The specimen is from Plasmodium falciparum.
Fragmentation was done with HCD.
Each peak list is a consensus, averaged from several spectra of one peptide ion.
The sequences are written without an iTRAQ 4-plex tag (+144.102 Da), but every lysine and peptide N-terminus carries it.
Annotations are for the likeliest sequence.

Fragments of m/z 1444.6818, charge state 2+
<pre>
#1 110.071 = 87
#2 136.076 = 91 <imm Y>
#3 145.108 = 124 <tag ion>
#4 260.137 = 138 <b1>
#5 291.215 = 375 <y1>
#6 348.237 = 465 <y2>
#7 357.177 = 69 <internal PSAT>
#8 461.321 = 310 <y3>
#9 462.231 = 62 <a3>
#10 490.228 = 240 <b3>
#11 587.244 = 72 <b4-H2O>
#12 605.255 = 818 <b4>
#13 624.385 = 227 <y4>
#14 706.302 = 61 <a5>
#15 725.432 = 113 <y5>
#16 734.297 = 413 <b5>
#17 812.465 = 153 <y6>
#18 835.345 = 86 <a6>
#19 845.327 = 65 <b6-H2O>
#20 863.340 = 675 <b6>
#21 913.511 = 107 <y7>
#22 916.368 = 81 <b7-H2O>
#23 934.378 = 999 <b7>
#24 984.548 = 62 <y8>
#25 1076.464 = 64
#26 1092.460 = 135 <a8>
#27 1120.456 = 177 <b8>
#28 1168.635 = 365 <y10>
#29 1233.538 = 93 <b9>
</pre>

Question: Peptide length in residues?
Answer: 23 residues in total.

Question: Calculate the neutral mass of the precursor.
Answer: Subtract 1.00728 from the m/z and multiply the result by 2: 2887.349 Da.

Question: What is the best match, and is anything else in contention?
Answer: DTEDEEAWIQETEPSATSTYLGK [99%]

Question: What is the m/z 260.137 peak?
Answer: For m/z 260.137, the assignment is b1: the first residue (D), charge 1+.

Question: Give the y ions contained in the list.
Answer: y1, y2, y3, y4, y5, y6, y7, y8 and y10.

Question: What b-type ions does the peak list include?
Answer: b1, b3, b4, b5, b6, b7, b8 and b9.